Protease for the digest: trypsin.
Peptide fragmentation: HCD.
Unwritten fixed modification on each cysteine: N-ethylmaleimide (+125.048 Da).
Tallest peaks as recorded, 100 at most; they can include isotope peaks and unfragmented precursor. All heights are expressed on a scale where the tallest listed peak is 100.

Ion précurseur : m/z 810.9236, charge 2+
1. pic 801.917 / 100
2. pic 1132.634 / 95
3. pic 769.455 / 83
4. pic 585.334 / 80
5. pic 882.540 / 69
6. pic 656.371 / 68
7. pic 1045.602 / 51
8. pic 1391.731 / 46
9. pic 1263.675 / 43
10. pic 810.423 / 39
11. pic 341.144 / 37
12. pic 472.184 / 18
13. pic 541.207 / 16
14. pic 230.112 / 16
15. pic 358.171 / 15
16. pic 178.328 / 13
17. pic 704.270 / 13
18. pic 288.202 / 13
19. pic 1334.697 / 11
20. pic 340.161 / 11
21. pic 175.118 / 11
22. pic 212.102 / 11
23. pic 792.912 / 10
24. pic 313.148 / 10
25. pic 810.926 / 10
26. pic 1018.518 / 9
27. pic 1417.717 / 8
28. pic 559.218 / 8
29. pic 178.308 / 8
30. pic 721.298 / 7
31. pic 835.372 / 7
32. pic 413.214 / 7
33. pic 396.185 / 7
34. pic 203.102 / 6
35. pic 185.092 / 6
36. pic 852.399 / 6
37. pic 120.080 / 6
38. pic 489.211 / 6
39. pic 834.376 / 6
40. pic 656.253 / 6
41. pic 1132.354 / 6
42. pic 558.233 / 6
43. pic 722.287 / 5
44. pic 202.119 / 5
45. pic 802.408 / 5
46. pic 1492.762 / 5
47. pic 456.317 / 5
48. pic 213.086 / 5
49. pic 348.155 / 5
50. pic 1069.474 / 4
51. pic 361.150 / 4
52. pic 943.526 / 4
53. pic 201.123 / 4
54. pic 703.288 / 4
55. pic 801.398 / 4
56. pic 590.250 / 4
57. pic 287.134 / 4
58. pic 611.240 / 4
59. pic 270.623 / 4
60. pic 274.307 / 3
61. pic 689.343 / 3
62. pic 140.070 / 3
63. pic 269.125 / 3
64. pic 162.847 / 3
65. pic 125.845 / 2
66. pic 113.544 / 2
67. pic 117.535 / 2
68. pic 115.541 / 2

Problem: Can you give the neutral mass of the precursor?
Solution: 1619.833 Da, i.e. (m/z − 1.00728) × 2.

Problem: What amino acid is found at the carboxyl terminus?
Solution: Arginine, R.

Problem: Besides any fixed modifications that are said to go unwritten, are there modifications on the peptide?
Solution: No modifications to list.

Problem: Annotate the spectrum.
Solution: 175.118 [y1], 202.119 [a2], 212.102 [b2-H2O], 213.086 [b2-NH3], 230.112 [b2], 269.125 [b3-H2O], 287.134 [b3], 288.202 [y2], 340.161 [b4-H2O], 341.144 [b4-NH3], 358.171 [b4], 472.184 [b5-NH3], 489.211 [b5], 558.233 [b6-H2O], 559.218 [b6-NH3], 585.334 [y5], 656.371 [y6], 721.298 [b7-H2O], 769.455 [y7], 801.917 [p-H2O++], 802.408 [p-NH3++], 810.926 [p++], 834.376 [b8-H2O], 882.540 [y8], 1045.602 [y9], 1132.634 [y10], 1263.675 [y11], 1391.731 [y13]

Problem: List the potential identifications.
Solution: QTGAMSYILAPAELR (prob. 99%)

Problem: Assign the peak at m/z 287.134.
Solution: Identity of m/z 287.134: b3 - the first 3 residues (QTG), charge 1+.

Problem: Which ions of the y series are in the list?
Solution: y1, y2, y5, y6, y7, y8, y9, y10, y11 and y13.